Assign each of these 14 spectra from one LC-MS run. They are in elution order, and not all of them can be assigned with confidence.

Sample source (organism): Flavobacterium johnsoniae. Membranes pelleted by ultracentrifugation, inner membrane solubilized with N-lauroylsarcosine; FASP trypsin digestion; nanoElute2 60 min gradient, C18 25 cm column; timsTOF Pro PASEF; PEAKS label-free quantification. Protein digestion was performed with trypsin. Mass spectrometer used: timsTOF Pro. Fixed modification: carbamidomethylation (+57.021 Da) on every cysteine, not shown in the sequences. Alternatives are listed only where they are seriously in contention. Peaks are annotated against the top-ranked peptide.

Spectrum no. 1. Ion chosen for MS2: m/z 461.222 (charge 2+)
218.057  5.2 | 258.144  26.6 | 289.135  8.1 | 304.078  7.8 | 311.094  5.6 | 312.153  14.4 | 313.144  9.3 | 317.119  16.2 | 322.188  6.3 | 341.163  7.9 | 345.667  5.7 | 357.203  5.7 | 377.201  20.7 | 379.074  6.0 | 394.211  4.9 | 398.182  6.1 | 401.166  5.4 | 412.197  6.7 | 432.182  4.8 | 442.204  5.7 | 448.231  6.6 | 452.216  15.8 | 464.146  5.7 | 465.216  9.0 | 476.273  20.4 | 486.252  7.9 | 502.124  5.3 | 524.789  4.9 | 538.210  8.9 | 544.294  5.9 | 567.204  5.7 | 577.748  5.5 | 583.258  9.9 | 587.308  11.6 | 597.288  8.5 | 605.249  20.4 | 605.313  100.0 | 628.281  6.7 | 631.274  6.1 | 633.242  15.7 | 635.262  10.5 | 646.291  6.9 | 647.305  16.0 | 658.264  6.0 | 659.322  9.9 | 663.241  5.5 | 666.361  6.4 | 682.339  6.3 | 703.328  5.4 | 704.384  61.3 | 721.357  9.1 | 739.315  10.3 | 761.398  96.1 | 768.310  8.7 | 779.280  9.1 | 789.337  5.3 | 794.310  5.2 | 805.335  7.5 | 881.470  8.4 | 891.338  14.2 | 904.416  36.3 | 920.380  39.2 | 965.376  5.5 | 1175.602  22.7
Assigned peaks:
mz,ion
218.057,b(2)
258.144,y(2)-H2O
289.135,a(3)
377.201,y(3)
452.216,prec-H2O++
476.273,y(4)
587.308,y(5)-H2O
605.313,y(5)
628.281,b(6)-H2O
646.291,b(6)
704.384,y(6)
761.398,y(7)
Hits:
  CGVEVTEK (prob. 99%)

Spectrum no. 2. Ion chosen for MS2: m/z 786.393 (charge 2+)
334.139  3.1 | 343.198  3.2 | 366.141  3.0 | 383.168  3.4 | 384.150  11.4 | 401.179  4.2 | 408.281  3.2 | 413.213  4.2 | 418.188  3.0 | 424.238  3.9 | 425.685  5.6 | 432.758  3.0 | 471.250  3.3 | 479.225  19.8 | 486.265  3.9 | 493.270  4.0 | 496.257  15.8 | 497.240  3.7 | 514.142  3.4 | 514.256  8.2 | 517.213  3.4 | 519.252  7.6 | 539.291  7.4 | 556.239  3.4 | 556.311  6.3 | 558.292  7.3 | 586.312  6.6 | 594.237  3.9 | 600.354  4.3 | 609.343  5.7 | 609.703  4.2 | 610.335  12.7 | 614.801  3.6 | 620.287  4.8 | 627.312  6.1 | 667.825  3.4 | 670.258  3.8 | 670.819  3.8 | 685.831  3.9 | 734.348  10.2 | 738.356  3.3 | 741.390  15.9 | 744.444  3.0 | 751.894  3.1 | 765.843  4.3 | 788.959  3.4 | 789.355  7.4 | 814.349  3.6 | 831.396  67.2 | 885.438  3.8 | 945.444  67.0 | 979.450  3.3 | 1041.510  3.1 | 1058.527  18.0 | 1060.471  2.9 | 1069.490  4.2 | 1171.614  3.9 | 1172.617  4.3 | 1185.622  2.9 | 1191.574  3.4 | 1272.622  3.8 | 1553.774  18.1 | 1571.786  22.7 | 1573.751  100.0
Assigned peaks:
mz,ion
383.168,b(5)-H2O
384.150,b(5)-NH3
401.179,b(5)
486.265,a(6)
496.257,b(6)-H2O
497.240,b(6)-NH3
514.256,b(6)
519.252,y(4)
556.239,int. PNTQD
586.312,y(10)++
609.343,b(7)-H2O
734.348,y(6)
741.390,b(8)
831.396,y(7)
945.444,y(8)
1041.510,y(9)-NH3
1058.527,y(9)
1171.614,y(10)
1172.617,y(10) isotope
1571.786,prec
Hits:
  ANGGTLINPNTQDTR (prob. 90%)

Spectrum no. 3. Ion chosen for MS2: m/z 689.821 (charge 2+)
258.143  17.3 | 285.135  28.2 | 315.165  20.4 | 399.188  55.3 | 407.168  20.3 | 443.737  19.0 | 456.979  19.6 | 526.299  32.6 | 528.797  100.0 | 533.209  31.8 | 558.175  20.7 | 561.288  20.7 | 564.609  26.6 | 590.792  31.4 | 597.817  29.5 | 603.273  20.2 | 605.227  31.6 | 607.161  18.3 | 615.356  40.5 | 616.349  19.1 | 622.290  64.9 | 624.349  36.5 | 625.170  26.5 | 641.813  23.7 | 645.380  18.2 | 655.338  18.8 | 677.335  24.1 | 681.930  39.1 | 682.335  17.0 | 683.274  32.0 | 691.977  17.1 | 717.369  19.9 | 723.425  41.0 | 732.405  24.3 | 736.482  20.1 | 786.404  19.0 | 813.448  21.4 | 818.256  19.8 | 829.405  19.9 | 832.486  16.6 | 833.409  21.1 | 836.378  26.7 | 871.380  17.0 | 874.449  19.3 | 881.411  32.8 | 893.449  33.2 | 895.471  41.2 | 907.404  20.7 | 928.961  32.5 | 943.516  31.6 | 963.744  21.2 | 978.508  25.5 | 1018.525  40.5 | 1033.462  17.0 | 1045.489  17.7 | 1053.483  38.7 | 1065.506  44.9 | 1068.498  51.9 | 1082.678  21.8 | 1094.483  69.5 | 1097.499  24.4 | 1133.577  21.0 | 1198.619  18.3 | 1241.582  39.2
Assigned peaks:
mz,ion
285.135,b(2)
1241.582,y(11)
Hits:
  HFPDSGTYLGER (prob. 60%)
  none of these (prob. 40%)

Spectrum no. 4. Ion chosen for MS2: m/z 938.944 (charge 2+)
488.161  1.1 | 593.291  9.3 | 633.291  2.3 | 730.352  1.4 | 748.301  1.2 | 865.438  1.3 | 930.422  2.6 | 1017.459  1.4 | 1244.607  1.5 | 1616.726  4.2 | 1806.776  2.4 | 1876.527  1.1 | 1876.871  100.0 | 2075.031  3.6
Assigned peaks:
mz,ion
593.291,y(5)
633.291,b(5)
730.352,y(6)
748.301,b(6)
930.422,prec-NH3++
1244.607,y(11)
1616.726,y(14)
1876.871,prec
Hits:
  FIEENDLNTAHPEYGK (prob. 90%)

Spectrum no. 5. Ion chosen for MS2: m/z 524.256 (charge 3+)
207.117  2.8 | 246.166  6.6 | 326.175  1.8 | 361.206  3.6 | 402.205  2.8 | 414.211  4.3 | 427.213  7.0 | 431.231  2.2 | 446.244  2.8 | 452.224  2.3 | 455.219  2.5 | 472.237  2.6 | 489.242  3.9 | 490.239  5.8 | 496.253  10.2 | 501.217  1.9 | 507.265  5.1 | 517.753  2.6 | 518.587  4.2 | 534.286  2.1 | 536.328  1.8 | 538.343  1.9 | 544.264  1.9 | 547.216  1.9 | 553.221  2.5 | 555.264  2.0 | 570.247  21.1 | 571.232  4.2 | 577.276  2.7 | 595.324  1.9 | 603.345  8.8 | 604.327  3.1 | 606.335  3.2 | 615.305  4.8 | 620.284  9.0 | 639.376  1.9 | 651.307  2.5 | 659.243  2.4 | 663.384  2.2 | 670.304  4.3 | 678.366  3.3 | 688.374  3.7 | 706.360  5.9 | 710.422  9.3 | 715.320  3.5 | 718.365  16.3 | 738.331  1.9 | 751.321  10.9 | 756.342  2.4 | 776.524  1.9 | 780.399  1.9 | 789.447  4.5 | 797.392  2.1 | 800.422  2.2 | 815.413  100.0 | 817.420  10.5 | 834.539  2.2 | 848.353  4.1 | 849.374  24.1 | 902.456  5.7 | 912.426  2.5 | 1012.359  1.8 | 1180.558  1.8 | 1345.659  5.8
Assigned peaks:
mz,ion
402.205,b(7)-NH3++
414.211,b(4)-H2O
489.242,y(4)
518.587,prec-NH3+++
620.284,y(5)
706.360,b(6)-NH3
751.321,y(6)
Hits:
  QVFGKYPMMNAER (prob. 90%)

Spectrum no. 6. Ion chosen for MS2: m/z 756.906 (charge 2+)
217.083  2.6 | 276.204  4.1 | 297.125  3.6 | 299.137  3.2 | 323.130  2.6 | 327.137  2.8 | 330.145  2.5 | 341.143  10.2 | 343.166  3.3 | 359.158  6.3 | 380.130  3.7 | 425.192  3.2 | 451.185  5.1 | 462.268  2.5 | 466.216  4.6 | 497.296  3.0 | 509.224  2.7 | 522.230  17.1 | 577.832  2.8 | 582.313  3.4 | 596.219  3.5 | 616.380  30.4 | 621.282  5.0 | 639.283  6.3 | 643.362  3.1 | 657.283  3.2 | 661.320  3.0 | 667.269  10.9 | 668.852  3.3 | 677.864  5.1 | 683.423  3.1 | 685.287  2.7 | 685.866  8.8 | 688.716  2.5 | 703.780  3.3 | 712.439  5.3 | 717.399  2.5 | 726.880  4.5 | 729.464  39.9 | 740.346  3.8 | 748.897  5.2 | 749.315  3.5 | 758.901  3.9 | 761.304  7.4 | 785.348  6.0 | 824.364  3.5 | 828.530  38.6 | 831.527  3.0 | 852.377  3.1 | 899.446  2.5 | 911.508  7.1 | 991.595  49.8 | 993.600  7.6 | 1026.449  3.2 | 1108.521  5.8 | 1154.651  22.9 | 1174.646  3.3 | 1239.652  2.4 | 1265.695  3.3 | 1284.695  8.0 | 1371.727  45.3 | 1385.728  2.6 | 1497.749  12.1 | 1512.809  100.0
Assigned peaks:
mz,ion
341.143,b(4)-H2O
359.158,b(4)
451.185,int. ASEY
577.832,y(9)++
616.380,y(5)
667.269,b(6)-H2O
685.287,b(6)
685.866,y(11)++
712.439,y(6)-NH3
729.464,y(6)
828.530,y(7)
991.595,y(8)
1154.651,y(9)
1265.695,y(10)-H2O
1512.809,prec
Hits:
  AASEYYVINNLKK (prob. 99%)

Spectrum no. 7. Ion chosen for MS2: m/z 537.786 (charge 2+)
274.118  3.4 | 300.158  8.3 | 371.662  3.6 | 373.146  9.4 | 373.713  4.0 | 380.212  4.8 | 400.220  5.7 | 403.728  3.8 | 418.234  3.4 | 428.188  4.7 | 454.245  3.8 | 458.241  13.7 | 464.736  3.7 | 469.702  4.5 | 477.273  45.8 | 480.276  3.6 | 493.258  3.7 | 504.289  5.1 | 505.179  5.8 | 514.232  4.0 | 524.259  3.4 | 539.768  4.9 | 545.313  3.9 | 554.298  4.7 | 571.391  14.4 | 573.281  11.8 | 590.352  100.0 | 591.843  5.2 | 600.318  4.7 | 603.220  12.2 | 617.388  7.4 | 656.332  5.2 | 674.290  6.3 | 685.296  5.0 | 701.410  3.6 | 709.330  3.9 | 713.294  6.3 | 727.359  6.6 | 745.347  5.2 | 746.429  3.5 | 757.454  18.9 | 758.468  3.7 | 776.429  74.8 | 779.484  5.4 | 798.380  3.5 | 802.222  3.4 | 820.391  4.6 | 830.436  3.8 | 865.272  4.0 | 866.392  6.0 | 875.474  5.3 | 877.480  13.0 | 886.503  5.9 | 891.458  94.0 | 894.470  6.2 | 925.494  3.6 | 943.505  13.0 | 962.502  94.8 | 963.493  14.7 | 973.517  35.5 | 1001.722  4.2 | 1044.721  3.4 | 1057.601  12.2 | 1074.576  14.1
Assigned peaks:
mz,ion
571.391,y(5)
674.290,b(7)
757.454,y(7)
886.503,y(8)
925.494,y(9)-H2O
943.505,y(9)
Hits:
  MGEDAAVLIR (prob. 90%)

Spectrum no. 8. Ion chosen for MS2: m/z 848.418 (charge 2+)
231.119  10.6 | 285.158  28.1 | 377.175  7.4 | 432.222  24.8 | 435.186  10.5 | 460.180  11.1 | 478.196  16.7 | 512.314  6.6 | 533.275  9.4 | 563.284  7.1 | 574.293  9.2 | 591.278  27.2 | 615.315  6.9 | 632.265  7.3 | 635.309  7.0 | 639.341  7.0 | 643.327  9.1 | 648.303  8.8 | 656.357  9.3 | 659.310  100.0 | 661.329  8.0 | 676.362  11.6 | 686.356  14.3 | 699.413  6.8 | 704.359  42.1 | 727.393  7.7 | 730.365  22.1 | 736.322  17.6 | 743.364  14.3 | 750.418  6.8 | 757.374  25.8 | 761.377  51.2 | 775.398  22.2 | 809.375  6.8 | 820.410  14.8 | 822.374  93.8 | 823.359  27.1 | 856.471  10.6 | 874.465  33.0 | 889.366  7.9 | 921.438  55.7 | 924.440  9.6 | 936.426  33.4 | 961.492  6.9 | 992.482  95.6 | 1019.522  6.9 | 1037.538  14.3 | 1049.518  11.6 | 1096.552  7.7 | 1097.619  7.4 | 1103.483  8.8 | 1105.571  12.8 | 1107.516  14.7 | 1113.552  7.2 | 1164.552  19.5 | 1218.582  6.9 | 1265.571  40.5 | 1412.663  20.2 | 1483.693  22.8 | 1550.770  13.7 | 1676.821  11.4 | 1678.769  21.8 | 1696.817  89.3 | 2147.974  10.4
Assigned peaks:
mz,ion
377.175,y(3)
460.180,b(5)-H2O
478.196,b(5)
563.284,a(6)
591.278,b(6)
659.310,y(6)
676.362,a(7)
686.356,b(7)-H2O
704.359,b(7)
730.365,y(14)-H2O++
757.374,b(8)-H2O
775.398,b(8)
822.374,y(7)
856.471,b(9)-H2O
874.465,b(9)
921.438,y(8)
992.482,y(9)
1019.522,b(10)-H2O
1037.538,b(10)
1105.571,y(10)
Hits:
  FASGDLLAVYPANDSR (prob. 90%)
Probable co-eluting peptide: NVAFTDILSDGSSENK, 2+, precursor 848.90. Ions: b(3) 285.158, b(4) 432.222, b(5) 533.275, b(6) 648.303, y(9) 936.426, b(9) 961.492, y(13) 1412.663, y(14) 1483.693

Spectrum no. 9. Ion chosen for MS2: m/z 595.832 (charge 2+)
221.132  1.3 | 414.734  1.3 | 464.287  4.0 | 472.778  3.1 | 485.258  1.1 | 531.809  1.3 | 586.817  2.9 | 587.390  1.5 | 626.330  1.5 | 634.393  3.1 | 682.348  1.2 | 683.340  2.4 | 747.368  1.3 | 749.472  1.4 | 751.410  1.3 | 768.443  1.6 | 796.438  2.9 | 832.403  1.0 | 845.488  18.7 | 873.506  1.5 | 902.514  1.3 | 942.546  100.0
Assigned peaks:
mz,ion
221.132,a(2)
414.734,y(8)-NH3++
464.287,y(4)
586.817,prec-H2O++
626.330,int. PPNGIF
634.393,y(6)
845.488,y(8)
942.546,y(9)
Hits:
  FTPPNGIFGLK (prob. 90%)

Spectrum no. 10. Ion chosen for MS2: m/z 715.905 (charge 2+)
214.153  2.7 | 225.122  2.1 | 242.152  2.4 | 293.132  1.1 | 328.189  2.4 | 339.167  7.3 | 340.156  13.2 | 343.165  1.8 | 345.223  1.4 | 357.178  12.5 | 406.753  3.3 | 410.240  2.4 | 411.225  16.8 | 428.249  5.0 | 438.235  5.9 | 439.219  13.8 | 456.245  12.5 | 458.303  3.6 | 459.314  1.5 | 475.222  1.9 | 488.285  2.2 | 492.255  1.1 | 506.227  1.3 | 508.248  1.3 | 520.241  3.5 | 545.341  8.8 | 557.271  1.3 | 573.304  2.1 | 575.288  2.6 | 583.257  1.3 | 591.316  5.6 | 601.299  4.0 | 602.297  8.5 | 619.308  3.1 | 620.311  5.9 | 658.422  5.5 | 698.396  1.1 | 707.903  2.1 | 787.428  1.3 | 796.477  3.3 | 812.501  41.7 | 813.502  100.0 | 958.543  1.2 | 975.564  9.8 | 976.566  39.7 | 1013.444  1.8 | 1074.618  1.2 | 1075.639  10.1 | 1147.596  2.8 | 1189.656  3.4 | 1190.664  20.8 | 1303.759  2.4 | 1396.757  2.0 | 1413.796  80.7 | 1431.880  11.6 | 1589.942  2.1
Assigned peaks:
mz,ion
214.153,a(2)
225.122,b(2)-NH3
242.152,b(2)
328.189,int. LDV
339.167,b(3)-H2O
340.156,b(3)-NH3
345.223,y(3)
357.178,b(3)
406.753,y(8)++
428.249,a(4)
438.235,b(4)-H2O
439.219,b(4)-NH3
456.245,b(4)
458.303,y(4)
475.222,int. DVYP
488.285,y(9)++
545.341,y(5)
591.316,a(5)
601.299,b(5)-H2O
619.308,b(5)
658.422,y(6)
812.501,y(8)
958.543,y(9)-NH3
975.564,y(9)
1074.618,y(10)
1189.656,y(11)
Hits:
  QLDVYPGLSLGLR (prob. 99%)

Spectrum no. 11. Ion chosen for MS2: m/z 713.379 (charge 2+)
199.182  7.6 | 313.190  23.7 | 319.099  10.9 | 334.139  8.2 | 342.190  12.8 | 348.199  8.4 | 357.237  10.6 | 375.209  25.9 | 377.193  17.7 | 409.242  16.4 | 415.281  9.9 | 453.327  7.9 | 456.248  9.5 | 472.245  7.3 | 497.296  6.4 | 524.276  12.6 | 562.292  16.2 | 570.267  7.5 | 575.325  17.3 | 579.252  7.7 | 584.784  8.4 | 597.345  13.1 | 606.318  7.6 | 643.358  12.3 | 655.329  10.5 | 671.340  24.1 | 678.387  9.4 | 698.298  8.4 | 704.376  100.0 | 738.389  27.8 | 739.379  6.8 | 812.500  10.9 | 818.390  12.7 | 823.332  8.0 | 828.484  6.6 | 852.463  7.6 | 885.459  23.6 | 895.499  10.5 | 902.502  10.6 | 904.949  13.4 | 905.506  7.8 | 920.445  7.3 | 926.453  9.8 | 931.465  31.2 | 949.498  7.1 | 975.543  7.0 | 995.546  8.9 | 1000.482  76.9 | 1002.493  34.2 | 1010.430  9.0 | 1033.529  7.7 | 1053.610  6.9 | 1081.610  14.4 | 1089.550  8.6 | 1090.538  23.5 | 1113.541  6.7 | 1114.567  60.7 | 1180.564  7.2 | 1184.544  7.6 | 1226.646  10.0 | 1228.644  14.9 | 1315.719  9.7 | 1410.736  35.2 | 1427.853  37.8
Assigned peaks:
mz,ion
313.190,b(3)
375.209,y(3)
409.242,b(4)-NH3
524.276,b(5)-NH3
575.325,y(5)
671.340,b(6)-NH3
704.376,prec-H2O++
738.389,y(6)
885.459,y(7)
920.445,b(8)-H2O
1000.482,y(8)
1033.529,b(9)-H2O
1226.646,y(10)
Hits:
  QALLDFYSLPMK (prob. 99%)

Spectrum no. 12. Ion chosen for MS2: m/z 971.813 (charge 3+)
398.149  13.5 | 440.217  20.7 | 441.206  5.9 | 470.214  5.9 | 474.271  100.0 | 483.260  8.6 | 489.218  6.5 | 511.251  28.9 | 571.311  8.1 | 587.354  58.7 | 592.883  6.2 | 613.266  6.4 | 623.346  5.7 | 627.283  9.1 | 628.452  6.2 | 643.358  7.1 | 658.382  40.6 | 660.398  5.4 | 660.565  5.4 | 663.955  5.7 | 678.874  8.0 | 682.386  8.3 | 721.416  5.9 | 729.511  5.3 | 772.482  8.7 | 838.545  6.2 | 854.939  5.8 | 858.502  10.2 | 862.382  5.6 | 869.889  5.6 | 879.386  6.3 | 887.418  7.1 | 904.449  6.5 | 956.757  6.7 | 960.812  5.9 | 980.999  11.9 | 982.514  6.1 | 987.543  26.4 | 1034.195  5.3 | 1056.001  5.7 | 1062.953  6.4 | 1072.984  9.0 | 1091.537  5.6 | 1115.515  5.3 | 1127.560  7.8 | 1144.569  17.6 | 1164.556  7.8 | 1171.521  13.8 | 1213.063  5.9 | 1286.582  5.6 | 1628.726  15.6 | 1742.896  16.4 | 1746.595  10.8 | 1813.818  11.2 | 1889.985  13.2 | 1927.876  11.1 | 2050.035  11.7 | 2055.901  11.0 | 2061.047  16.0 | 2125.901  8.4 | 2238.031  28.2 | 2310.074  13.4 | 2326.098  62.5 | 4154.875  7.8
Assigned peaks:
mz,ion
474.271,y(4)
511.251,b(5)
587.354,y(5)
643.358,y(12)++
658.382,y(6)
678.874,y(13)++
858.502,y(8)
980.999,y(19)++
987.543,y(9)
1144.569,y(22)++
1171.521,b(11)
1628.726,b(16)
1742.896,y(17)
1813.818,b(18)
1889.985,y(18)
2055.901,b(20)
2125.901,b(21)-NH3
2238.031,b(22)-H2O
2310.074,b(23)-NH3
Hits:
  DAPNIDPETAFNTGNAQGLESLALPTTR (prob. 90%)

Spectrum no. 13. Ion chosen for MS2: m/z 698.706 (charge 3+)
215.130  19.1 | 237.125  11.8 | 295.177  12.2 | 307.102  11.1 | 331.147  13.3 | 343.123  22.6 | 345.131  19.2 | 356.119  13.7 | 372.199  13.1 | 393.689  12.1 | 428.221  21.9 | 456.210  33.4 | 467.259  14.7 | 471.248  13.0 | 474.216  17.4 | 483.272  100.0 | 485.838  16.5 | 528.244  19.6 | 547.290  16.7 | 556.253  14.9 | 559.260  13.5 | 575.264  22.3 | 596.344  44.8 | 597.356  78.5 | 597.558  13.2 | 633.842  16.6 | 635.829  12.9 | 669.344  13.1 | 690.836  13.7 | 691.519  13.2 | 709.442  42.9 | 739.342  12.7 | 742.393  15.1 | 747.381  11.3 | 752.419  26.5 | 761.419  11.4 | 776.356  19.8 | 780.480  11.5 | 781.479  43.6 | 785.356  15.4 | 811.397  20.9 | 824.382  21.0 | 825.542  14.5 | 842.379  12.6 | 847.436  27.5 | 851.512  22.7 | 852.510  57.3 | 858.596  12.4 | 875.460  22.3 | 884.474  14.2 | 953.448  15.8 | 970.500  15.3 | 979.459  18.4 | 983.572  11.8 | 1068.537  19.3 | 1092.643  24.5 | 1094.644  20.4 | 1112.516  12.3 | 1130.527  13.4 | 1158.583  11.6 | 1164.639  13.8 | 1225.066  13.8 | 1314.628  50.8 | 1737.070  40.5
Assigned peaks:
mz,ion
343.123,b(4)-H2O
456.210,b(5)-H2O
474.216,b(5)
483.272,y(4)
556.253,int. PMQAAG
575.264,b(6)
596.344,y(5)
709.442,y(6)
780.480,y(7)
785.356,b(8)-H2O
851.512,y(8)
1092.643,y(11)
1112.516,b(12)-H2O
1130.527,b(12)
1314.628,b(14)
Hits:
  DASSLTPMQAAGIAAILPNPR (prob. 90%)

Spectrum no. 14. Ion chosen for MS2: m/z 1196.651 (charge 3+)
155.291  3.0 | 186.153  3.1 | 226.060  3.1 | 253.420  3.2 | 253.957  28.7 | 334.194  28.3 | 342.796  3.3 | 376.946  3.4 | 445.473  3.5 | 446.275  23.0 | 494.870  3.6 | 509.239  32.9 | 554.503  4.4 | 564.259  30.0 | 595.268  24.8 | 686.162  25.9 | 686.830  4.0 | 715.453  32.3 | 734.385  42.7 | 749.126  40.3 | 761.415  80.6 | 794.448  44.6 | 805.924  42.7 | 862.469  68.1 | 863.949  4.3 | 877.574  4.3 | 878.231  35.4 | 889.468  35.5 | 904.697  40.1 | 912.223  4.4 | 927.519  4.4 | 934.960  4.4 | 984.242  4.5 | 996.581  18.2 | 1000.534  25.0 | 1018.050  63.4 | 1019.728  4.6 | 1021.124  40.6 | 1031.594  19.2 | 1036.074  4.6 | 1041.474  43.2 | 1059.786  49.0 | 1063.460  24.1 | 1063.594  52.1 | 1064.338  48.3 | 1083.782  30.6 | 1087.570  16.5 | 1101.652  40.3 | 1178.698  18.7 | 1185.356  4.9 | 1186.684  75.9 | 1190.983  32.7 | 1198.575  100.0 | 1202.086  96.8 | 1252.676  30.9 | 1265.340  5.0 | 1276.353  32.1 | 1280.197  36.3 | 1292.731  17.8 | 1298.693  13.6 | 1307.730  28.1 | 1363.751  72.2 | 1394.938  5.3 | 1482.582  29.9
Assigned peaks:
mz,ion
446.275,y(4)
761.415,y(7)
862.469,y(8)
1018.050,y(19)++
1063.594,b(20)++
1087.570,y(21)-NH3++
1190.983,prec-NH3+++
1280.197,y(25)++
1298.693,b(25)-NH3++
1363.751,b(26)++
Hits:
  IIIDVFKEAGVPDGVINVVFGDALMITDTVLASR (prob. 60%)
  none of these (prob. 40%)